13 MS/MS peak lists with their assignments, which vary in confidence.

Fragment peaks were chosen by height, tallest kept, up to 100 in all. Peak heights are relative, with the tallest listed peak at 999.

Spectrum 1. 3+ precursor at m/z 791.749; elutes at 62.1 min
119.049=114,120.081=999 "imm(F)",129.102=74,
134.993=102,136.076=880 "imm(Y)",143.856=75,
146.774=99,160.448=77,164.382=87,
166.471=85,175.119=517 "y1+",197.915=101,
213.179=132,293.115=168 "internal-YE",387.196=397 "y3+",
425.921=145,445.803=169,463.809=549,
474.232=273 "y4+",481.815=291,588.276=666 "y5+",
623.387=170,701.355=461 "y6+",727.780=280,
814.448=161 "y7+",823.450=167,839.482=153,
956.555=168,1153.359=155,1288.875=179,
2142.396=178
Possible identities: {"[+42.0106]-LGLALNFSVFYYEILNSPDR": 0.90}
Mods: acetylation on the N-terminus

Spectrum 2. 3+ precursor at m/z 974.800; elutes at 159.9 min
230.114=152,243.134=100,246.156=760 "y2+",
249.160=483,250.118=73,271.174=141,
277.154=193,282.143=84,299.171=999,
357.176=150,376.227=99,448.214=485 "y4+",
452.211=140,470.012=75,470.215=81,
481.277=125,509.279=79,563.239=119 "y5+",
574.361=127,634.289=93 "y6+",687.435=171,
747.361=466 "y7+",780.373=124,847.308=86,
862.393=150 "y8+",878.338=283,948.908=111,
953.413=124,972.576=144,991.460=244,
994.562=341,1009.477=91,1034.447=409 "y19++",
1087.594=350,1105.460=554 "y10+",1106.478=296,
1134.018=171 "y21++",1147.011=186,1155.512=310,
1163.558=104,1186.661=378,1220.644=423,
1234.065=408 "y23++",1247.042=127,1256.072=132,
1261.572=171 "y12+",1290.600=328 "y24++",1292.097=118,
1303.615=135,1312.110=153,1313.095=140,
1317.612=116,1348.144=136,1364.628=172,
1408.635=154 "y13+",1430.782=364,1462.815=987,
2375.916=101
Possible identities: {"[+43.0058]-NALLSLAKGDRSEDFGVNEDLADSDAR with an M+1 precursor": 0.85}
Mods: carbamylation on the N-terminus

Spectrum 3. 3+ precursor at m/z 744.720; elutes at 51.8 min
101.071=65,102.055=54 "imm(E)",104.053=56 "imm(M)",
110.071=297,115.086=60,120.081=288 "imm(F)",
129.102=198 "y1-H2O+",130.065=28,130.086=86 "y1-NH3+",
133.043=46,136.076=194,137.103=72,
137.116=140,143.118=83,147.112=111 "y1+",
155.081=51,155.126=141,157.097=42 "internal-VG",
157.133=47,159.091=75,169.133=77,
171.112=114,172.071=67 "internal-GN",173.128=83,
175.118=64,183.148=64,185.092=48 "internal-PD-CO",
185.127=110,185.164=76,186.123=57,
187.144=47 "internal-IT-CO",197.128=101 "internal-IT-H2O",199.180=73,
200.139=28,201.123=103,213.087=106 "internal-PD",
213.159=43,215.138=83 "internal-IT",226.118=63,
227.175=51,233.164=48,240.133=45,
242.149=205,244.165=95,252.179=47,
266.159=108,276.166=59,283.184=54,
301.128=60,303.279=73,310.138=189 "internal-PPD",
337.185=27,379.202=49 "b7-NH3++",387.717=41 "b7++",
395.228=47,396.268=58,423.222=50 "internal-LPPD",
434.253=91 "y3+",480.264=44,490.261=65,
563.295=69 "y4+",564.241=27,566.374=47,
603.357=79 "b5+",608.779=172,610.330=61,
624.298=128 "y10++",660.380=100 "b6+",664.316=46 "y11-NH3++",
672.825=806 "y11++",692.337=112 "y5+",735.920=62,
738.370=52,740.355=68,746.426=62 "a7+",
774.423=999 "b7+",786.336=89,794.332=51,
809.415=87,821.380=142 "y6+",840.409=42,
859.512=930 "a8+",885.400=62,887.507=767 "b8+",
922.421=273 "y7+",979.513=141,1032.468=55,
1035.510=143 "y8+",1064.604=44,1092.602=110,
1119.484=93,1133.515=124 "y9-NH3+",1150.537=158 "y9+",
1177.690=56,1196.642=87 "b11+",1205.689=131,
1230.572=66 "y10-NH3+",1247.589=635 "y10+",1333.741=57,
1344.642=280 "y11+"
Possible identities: {"SRLFVGNLPPDITEEEMRK with an M+1 precursor": 0.90}
Mods: none

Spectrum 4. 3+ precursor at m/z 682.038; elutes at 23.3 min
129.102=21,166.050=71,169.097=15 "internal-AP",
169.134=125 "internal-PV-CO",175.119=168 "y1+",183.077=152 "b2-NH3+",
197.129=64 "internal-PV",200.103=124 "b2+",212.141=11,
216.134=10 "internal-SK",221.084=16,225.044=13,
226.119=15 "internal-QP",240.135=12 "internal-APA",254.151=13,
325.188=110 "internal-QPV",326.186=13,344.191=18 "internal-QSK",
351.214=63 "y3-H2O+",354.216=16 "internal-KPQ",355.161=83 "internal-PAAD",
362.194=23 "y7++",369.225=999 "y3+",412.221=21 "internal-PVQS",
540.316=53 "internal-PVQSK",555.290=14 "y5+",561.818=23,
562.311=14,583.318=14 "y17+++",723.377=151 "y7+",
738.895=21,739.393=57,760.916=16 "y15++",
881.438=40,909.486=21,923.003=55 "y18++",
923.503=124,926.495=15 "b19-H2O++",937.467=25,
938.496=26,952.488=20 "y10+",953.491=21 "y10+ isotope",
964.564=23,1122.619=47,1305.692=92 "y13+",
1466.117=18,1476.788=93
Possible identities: {"AQPVQSKPQKASAPAADPPR": 0.90}
Mods: none

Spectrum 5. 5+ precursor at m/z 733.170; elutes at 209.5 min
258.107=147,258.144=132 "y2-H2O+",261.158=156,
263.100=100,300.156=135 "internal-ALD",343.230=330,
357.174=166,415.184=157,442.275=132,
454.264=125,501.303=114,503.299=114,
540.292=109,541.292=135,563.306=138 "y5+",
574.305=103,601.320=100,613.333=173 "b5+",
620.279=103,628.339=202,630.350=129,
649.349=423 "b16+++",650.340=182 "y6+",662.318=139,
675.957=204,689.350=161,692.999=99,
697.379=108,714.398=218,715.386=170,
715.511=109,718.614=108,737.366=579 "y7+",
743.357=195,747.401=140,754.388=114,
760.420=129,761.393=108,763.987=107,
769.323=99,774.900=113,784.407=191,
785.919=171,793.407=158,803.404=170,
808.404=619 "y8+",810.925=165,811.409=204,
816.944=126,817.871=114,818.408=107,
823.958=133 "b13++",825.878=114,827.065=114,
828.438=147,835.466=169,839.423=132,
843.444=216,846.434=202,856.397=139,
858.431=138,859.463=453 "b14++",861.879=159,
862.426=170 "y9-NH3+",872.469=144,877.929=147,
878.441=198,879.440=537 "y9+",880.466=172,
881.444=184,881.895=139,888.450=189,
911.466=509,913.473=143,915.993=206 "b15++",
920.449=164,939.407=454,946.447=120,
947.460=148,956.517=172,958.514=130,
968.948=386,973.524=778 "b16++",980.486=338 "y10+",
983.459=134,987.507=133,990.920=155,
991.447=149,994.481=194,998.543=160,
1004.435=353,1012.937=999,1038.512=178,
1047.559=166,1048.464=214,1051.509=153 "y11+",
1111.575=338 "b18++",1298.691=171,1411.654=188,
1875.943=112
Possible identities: {"EIVRDIKEKLC[+57.0215]YVALDFEQEMATAASSSSLEK with an M+1 precursor": 0.90}
Mods: carbamidomethylation on C11

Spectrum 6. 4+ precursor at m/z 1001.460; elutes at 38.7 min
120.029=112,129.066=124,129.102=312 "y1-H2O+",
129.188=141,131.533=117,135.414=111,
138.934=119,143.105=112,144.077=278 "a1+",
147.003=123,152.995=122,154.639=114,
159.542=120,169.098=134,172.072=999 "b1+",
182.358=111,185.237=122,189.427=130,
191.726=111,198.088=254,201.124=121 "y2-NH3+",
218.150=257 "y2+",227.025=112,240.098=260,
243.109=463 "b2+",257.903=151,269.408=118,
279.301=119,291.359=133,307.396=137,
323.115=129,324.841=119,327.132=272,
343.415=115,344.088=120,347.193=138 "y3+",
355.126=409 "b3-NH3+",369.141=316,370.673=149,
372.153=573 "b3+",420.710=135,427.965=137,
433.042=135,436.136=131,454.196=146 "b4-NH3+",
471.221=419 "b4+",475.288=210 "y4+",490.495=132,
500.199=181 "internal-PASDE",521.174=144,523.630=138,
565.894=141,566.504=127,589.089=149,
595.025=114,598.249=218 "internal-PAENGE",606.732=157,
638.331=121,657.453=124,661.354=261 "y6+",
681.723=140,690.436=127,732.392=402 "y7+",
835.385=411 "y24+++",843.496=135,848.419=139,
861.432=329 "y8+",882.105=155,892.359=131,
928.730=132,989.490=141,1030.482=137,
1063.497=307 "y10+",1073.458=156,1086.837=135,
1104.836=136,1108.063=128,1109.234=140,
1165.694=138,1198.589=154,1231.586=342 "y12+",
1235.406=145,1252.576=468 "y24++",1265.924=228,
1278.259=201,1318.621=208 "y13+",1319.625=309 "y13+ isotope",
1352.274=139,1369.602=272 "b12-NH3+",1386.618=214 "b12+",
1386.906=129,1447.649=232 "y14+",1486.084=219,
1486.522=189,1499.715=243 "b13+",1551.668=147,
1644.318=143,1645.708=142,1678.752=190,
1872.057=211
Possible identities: {"[+43.0058]-QAEVANQETKEDLPAENGETKTEESPASDEAGEKEAK": 0.90}
Mods: carbamylation on the N-terminus

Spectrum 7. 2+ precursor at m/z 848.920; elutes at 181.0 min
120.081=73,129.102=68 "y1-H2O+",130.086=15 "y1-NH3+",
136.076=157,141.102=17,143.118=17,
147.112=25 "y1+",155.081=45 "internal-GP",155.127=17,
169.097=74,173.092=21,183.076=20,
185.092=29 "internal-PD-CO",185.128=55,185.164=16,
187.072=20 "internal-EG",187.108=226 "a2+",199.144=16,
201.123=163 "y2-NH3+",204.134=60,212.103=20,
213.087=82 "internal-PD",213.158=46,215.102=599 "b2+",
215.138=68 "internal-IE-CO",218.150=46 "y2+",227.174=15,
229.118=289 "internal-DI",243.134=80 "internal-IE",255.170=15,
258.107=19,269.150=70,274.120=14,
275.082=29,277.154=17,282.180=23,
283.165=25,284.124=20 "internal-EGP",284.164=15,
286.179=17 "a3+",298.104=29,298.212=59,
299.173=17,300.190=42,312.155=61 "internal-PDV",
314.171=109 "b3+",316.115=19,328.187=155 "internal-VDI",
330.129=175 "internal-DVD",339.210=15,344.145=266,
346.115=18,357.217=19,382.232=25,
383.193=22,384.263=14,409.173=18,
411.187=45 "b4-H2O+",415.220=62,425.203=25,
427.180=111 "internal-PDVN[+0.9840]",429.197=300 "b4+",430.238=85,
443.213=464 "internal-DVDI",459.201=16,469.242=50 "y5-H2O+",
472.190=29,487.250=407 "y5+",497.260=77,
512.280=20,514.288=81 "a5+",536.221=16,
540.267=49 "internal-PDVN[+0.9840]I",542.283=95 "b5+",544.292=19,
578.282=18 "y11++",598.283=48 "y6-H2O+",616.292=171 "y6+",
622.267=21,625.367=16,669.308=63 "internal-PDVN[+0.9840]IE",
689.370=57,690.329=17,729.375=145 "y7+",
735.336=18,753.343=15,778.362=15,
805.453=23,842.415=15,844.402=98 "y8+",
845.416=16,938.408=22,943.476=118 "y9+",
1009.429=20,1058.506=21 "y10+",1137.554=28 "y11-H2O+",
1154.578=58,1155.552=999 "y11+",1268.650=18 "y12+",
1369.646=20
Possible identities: {"VDVDIPDVN[+0.9840]IEGPDAK": 0.99}
Mods: deamidation on N9

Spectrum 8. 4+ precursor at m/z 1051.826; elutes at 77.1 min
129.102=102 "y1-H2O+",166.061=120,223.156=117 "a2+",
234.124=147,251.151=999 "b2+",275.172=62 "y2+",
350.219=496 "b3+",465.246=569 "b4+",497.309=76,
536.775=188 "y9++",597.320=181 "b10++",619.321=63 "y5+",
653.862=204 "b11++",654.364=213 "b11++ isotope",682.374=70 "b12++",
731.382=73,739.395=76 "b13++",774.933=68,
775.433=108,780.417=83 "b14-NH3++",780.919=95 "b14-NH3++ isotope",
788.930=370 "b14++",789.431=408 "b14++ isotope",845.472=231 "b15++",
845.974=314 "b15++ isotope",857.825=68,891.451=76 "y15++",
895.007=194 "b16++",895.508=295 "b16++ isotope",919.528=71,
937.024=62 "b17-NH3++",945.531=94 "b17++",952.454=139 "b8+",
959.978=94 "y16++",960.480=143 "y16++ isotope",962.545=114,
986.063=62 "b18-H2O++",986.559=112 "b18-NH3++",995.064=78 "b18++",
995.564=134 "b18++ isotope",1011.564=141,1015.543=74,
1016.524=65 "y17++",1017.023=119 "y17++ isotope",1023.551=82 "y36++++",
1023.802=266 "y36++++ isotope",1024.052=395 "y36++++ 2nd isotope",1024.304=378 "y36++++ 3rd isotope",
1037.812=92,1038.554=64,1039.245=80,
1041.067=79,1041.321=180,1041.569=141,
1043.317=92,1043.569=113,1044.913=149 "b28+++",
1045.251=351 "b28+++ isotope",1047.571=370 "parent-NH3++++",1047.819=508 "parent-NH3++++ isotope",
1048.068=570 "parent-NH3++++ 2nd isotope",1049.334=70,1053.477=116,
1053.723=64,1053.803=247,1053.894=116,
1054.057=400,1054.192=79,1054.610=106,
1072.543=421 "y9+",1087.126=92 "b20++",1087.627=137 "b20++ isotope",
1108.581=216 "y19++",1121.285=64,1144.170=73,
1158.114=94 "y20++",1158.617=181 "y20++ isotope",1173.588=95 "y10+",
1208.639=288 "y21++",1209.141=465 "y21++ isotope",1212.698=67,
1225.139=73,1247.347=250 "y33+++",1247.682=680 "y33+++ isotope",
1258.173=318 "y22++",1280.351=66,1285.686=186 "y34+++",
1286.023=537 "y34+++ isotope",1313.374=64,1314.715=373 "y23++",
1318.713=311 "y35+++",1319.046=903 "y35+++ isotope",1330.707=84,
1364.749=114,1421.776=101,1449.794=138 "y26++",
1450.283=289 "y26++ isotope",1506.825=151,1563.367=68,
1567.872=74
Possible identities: {"LHVDPENFKLLGNVLVTVLAIHFGKEFTPEVQASWQK": 0.90}
Mods: none

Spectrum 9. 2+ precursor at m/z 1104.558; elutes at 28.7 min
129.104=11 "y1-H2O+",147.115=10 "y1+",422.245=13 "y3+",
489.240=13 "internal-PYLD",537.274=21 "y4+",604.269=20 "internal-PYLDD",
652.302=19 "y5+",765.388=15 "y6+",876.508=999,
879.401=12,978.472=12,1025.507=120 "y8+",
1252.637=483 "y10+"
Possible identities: {"[+43.0058]-DLEEVKAKVQPYLDDFQK": 0.90}
Mods: carbamylation on the N-terminus

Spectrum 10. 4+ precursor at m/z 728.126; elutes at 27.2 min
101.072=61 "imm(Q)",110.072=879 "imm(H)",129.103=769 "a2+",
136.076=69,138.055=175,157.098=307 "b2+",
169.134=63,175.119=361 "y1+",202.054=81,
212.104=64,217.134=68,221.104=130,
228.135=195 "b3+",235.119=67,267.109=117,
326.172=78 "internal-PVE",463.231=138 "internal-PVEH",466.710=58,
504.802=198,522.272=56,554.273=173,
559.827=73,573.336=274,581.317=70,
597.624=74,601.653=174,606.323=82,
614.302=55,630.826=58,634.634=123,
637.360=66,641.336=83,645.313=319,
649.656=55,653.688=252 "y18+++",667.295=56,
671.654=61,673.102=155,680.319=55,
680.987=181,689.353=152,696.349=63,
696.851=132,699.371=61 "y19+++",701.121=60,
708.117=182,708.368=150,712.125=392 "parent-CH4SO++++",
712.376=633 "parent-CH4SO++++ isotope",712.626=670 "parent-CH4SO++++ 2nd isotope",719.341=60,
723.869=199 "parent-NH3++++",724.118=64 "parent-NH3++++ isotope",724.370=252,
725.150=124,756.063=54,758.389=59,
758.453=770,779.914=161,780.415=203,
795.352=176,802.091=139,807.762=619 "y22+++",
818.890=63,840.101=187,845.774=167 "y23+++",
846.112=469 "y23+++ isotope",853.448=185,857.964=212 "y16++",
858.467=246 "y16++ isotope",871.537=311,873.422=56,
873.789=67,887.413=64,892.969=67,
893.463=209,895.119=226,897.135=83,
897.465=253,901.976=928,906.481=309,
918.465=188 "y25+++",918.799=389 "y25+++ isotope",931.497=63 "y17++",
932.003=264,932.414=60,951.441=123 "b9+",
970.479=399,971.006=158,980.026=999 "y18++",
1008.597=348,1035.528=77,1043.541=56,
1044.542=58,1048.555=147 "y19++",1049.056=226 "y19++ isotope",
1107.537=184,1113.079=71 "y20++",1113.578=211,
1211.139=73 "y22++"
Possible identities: {"GVAM[+15.9949]NPVEHPFGGGNHQHIGKPSTIRR": 0.90}
Mods: oxidation on M4

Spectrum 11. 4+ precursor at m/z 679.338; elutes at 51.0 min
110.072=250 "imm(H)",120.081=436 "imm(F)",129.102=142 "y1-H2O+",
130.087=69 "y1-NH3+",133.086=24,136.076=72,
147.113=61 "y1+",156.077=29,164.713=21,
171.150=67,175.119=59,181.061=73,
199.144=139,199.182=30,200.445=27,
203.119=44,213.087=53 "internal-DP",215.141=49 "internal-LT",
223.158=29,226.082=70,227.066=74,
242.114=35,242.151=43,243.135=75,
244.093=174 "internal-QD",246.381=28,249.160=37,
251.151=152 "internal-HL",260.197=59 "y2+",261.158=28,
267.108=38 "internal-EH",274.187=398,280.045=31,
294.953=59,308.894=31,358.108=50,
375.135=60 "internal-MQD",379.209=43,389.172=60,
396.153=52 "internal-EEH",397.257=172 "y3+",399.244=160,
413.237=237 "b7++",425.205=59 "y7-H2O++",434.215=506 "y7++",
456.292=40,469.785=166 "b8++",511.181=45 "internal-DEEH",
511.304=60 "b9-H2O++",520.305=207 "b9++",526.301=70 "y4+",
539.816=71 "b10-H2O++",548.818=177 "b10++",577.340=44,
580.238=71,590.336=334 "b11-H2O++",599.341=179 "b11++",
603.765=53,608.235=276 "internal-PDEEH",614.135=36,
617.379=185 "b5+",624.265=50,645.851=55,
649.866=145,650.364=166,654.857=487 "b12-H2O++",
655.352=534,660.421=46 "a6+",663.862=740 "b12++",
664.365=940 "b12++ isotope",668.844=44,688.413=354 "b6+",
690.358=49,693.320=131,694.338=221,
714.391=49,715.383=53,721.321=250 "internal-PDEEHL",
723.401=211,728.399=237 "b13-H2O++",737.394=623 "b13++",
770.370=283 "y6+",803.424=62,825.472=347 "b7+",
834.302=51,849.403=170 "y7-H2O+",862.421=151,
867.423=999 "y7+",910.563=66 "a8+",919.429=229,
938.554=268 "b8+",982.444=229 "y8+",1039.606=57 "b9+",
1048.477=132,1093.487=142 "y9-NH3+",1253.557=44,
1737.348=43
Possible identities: {"SFRILAHLTGTEFMQDPDEEHLK": 0.99}
Mods: none

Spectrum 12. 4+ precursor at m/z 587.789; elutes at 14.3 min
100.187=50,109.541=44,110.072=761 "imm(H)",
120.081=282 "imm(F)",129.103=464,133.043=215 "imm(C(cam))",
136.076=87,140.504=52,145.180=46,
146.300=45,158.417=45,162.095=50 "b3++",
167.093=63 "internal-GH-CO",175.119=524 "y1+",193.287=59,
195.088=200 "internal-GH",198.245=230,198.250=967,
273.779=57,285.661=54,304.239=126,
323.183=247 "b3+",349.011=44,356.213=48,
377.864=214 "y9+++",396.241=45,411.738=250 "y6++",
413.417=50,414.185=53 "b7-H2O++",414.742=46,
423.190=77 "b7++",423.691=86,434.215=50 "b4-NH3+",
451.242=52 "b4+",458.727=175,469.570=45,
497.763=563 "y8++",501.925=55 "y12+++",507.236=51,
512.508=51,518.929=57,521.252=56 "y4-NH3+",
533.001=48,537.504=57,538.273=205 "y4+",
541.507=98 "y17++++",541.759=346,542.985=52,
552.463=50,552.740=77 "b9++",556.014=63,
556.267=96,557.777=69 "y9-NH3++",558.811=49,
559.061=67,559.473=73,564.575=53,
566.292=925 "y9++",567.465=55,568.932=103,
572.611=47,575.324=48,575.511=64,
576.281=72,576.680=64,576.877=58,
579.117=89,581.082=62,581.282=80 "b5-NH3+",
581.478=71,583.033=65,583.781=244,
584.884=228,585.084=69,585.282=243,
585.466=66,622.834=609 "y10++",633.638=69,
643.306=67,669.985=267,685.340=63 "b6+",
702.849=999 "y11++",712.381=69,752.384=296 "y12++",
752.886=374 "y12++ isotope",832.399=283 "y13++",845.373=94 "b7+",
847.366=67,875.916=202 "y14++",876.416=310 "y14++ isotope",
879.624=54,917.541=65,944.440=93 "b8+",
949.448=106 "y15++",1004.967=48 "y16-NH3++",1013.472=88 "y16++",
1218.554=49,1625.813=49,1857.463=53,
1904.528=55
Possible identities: {"KGHQFSC[+57.0215]VC[+57.0215]LHGDRKPHER": 0.99}
Mods: carbamidomethylation on C7 and carbamidomethylation on C9

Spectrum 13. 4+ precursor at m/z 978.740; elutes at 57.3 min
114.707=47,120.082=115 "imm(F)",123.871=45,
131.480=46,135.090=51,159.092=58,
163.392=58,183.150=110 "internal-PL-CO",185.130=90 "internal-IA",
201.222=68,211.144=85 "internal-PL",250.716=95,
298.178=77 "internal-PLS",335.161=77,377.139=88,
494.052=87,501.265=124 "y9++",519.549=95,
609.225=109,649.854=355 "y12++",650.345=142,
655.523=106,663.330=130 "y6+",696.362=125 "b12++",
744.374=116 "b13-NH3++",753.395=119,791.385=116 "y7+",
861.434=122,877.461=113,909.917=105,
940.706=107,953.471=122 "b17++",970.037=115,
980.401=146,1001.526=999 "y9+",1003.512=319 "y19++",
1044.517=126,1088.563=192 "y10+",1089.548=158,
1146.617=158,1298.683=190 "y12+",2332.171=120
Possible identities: {"QTIAHQQQQLTNLQMAAVTMGFGDPLSPLQSMAAQR with an M+1 precursor": 0.20, "QTIAHQ[+0.9840]QQQLTNLQMAAVTMGFGDPLSPLQSMAAQR": 0.05, "QTIAHQQ[+0.9840]QQLTNLQMAAVTMGFGDPLSPLQSMAAQR": 0.05, "QTIAHQQQQLTN[+0.9840]LQMAAVTMGFGDPLSPLQSMAAQR": 0.05}

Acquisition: Organism: Homo sapiens. The proteins were cleaved with trypsin. Fragmentation was done with HCD.